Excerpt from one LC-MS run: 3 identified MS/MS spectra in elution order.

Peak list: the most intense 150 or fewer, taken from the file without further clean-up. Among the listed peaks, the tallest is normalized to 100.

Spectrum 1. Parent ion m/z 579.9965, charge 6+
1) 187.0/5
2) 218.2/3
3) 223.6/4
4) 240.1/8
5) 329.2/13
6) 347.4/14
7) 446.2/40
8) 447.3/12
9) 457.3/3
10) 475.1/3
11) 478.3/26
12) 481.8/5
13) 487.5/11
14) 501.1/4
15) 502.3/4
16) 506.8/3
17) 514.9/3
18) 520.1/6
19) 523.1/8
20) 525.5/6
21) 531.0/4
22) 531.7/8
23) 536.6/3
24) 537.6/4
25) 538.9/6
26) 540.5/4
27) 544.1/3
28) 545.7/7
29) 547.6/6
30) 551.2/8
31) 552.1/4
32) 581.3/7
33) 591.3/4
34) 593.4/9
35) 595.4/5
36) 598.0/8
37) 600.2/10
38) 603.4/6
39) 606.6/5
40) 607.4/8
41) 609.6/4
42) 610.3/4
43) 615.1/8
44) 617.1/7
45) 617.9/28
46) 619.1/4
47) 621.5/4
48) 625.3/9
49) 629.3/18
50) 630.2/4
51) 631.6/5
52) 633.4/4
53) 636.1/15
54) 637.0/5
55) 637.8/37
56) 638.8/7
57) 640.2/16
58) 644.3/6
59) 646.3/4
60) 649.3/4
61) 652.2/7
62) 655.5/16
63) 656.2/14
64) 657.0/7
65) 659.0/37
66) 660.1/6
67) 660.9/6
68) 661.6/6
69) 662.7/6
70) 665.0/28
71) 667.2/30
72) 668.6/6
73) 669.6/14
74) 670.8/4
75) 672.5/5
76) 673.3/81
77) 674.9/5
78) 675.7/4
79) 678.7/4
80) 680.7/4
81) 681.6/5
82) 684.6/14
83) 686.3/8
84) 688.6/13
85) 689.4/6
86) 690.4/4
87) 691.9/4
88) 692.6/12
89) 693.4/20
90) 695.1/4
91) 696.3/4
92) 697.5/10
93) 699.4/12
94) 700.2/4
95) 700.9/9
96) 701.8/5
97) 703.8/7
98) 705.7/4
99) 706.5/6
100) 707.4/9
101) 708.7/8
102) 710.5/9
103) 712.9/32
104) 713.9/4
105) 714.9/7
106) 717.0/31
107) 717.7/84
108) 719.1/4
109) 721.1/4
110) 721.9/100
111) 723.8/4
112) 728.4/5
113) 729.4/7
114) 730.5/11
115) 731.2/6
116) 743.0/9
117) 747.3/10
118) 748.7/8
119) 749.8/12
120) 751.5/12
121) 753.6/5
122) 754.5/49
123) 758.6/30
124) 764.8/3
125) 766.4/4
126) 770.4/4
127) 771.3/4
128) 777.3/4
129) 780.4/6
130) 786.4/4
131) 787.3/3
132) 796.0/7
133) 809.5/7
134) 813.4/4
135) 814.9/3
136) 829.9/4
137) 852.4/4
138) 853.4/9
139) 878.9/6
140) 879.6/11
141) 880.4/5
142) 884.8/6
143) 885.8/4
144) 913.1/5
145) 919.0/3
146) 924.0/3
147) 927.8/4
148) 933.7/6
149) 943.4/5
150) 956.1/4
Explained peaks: 187.0 = b(2) | 218.2 = y(2) | 329.2 = y(3)-H2O | 347.4 = y(3) | 446.2 = y(4) | 447.3 = y(4) iso1 | 593.4 = y(5) | 629.3 = b(16)+++ | 699.4 = b(18)+++ | 707.4 = y(6) | 730.5 = b(12)++
Top hit: DALVKYMRKQLLPTVKPISKDTLENFVEKA (very strong)
Chemical formula: C158H264N40O45S
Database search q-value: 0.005

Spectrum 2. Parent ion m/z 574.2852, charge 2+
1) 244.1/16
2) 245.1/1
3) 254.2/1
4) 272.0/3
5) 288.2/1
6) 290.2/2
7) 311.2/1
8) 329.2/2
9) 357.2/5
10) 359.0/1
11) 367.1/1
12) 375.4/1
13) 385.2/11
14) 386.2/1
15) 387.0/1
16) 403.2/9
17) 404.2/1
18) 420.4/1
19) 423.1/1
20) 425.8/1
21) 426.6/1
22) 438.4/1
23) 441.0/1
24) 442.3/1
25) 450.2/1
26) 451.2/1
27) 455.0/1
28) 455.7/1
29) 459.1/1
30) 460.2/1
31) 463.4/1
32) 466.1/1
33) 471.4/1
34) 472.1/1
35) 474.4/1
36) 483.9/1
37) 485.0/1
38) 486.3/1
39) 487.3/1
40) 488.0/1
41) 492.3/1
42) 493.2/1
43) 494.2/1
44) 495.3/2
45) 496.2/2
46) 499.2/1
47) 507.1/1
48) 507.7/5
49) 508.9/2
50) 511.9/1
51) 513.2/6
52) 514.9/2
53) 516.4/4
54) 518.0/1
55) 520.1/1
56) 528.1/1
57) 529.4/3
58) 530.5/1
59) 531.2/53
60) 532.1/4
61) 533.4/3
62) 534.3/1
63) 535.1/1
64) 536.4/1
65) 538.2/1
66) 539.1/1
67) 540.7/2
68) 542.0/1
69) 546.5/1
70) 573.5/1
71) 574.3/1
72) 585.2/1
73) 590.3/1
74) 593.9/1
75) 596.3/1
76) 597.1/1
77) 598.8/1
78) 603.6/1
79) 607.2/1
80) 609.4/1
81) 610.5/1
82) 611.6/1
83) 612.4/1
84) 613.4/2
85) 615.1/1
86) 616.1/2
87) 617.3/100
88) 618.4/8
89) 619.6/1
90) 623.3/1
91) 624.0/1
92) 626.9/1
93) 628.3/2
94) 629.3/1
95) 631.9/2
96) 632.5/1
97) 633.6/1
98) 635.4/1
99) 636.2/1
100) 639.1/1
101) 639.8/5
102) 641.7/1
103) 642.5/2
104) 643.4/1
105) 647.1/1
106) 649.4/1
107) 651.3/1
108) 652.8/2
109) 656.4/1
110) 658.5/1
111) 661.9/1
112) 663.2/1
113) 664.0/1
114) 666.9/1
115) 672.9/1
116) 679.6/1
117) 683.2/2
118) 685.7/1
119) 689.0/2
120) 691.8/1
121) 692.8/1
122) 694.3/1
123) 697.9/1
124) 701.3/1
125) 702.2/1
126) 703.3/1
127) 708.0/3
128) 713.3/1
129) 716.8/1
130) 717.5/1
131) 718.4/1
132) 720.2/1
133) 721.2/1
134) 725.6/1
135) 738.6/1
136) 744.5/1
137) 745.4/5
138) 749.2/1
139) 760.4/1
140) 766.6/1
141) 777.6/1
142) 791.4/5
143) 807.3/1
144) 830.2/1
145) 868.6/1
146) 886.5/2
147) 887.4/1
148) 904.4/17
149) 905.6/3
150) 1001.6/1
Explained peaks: 244.1 = y(2) | 272.0 = b(3)-H2O | 357.2 = y(3) | 385.2 = b(4)-H2O | 386.2 = b(4)-H2O iso1 | 403.2 = b(4) | 404.2 = b(4) iso1 | 513.2 = b(5)-H2O | 531.2 = b(5) | 532.1 = b(5) iso1 | 617.3 = y(5) | 618.4 = y(5) iso1 | 745.4 = y(6) | 791.4 = b(7) | 904.4 = b(8) | 905.6 = b(8) iso1
Top hit: DSSLQPYLPQ (very strong)
Chemical formula: C51H78N12O18
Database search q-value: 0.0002

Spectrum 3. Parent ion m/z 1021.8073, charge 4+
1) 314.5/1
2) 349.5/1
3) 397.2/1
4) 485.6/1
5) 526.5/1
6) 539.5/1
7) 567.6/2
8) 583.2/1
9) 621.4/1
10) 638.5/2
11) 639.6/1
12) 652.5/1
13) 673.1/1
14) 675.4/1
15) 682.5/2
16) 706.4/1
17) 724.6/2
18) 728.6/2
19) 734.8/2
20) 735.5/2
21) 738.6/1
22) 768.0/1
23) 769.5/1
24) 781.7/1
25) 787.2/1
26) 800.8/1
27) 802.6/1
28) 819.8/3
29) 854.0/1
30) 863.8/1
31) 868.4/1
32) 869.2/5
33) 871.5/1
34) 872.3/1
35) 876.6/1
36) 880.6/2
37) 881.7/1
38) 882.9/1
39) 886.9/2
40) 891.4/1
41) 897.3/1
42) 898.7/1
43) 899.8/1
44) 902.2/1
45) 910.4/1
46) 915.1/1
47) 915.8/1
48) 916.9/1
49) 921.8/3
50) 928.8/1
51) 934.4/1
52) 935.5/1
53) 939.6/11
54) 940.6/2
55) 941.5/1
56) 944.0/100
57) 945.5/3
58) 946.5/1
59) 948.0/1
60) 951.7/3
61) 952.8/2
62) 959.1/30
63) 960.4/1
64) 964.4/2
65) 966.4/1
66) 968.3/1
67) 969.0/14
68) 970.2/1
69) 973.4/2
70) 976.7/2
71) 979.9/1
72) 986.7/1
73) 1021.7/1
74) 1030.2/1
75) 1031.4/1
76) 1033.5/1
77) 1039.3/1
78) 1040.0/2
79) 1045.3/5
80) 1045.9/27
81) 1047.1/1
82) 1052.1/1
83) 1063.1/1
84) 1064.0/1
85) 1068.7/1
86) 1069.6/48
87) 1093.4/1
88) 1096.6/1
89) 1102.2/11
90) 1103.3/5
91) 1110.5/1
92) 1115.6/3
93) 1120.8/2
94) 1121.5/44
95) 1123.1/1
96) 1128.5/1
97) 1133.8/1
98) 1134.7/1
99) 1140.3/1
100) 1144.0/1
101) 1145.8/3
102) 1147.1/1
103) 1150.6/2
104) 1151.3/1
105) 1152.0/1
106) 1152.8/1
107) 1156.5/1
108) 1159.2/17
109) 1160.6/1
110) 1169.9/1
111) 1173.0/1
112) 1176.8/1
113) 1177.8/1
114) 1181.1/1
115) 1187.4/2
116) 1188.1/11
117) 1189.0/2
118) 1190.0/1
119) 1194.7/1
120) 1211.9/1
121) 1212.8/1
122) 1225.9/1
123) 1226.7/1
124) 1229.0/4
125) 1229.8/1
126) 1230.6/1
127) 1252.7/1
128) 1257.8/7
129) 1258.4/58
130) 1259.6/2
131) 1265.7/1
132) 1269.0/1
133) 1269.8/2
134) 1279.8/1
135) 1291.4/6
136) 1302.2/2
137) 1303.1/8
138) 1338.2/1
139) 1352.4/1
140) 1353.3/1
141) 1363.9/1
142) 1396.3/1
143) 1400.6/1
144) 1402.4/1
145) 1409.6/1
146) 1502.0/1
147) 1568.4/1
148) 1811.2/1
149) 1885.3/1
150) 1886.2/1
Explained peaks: 724.6 = b(7) | 819.8 = y(22)+++ | 939.6 = y(25)+++ | 951.7 = b(10) | 952.8 = b(10) iso1 | 1045.3 = y(28)+++ | 1102.2 = y(30)+++ | 1229.0 = y(22)++ | 1257.8 = y(35)+++
Top hit: DVVPLSLGVAMEGNVFGVVC[Carbamidomethyl]PRNTPIPTIKKRTFTTVA (strong)
Chemical formula: C183H303N49O52S2
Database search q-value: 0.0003

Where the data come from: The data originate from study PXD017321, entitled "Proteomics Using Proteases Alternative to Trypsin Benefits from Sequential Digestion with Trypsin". The sample comes from Schizosaccharomyces pombe OY26. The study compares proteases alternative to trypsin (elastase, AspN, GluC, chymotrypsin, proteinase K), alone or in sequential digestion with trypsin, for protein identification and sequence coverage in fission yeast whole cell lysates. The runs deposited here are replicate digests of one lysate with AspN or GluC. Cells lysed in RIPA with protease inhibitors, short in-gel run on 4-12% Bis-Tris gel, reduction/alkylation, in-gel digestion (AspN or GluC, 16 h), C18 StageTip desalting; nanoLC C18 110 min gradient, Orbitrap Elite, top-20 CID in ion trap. Experimental condition: strain: oy26; material: whole cell lysate; extract: in-gel digest with AspN. The peptides result from digestion with Asp-N. Fragmentation was carried out by CID, with LTQ Orbitrap Elite as the instrument. Fragment m/z values are accurate only to about 0.5.